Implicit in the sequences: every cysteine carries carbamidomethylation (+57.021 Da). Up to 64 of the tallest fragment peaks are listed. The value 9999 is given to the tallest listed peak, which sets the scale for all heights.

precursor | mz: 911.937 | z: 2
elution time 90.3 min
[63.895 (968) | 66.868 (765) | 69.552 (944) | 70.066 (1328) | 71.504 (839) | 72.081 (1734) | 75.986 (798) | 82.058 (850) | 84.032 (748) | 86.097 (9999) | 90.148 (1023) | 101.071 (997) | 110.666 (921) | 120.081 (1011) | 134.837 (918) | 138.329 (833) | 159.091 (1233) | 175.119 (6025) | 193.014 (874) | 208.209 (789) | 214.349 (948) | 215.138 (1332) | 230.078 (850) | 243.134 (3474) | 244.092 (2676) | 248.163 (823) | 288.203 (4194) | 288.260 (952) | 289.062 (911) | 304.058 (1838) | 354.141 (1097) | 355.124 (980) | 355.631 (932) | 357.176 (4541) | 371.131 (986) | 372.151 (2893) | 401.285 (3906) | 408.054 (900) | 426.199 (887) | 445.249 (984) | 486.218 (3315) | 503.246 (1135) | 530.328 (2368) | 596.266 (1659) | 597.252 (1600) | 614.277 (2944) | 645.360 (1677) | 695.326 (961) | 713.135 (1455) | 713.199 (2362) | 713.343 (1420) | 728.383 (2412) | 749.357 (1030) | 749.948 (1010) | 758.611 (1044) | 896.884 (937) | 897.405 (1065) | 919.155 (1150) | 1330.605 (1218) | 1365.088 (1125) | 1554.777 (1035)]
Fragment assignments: 175.119 is y1+; 288.203 is y2+; 401.285 is y3+; 530.328 is y4+; 645.360 is y5+; 243.134 is b2+; 357.176 is b3+; 486.218 is b4+; 614.277 is b5+; 596.266 is b5-H2O+; 597.252 is b5-NH3+; 215.138 is a2+; 244.092 is EN internal; 354.141 is NEQ-H2O internal; 372.151 is NEQ internal; 72.081 is imm. V; 86.097 is imm. L/I; 101.071 is imm. Q; 120.081 is imm. F
Peptide: IENEQGVM(ox)NFDEILR 95%
Mods: oxidation on M8
Monoisotopic mass: 1821.8567 Da
Intensity explained: 56%
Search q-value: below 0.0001
From protein: Pyruvate kinase (CNAG_01820, J9VX99)
Protein's organism: Cryptococcus neoformans
Measured neutral mass: 1821.859 Da

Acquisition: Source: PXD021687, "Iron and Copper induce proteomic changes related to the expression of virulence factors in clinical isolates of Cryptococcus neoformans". The sample is from Cryptococcus neoformans VNI. The digesting enzyme was trypsin. Acquisition instrument: Q Exactive HF.